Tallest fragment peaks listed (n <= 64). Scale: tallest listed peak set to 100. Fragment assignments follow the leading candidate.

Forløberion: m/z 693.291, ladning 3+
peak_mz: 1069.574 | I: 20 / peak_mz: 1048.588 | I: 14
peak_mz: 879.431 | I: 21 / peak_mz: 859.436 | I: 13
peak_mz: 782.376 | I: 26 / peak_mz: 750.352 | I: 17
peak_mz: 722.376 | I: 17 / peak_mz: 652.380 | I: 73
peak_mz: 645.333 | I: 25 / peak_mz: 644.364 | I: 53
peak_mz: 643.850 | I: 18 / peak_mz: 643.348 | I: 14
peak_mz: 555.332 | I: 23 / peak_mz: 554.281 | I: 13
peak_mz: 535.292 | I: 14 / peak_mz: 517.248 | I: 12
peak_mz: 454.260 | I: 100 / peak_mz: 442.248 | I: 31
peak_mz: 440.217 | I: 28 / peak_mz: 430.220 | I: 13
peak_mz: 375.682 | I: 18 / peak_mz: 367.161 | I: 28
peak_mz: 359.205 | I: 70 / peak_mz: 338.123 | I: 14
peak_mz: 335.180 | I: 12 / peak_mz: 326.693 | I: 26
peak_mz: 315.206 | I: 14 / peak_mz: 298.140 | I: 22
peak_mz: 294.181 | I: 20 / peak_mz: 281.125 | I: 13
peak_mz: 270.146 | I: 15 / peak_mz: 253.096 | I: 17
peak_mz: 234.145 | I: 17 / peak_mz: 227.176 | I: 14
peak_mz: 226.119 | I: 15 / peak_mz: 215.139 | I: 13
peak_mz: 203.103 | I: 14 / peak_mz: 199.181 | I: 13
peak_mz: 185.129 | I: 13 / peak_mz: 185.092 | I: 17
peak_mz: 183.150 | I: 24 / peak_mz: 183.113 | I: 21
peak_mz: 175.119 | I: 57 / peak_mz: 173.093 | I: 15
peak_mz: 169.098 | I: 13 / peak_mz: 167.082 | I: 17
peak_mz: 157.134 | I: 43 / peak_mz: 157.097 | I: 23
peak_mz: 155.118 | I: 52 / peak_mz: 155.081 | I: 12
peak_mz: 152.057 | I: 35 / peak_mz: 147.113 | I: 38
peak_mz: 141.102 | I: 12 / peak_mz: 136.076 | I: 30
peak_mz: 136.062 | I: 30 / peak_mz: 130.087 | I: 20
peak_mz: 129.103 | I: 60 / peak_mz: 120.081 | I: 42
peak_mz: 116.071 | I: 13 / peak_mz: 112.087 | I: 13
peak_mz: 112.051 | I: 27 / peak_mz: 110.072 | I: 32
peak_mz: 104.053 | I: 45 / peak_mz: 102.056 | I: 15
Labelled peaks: y1 +K = 147.113, y7 = 722.376, y8 +H = 859.436, y8(2+) = 430.220, y10 +PL = 1069.574, y10(2+) = 535.292, y1-H2O = 129.103, y1-NH3 = 130.087, y3-H2O = 315.206, b2-H3PO4 = 183.113, b3-H3PO4 = 298.140, a2 = 253.096, immonium M = 104.053, immonium H = 110.072
Interpretation: S[+79.9663]IDS[+79.9663]IDAM[+15.9949]PLHSSNTSVK
Match confidence: 0.90
Mods: phosphorylation on S1, phosphorylation on S4 and oxidation on M8; Calculated mass: 2076.8476 Da; Bonds covered: 4 of 17; From protein: Vacuolar import and degradation protein 27 (NCU09711, Q7S2R5); Protein positions: 201-218; Species: Neurospora crassa; Precursor neutral mass: 2076.851 Da; Order not fixed by the main ion series: S1-M8, P9-L10, S12-V17

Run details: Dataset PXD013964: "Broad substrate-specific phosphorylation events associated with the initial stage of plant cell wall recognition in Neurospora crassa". This one is from Neurospora crassa. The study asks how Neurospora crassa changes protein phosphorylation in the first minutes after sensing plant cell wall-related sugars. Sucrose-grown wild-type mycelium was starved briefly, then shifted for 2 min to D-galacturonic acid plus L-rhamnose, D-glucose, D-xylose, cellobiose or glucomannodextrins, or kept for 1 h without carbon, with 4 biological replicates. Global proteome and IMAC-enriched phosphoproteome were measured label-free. The digestion used trypsin. For these measurements the instrument was Q Exactive.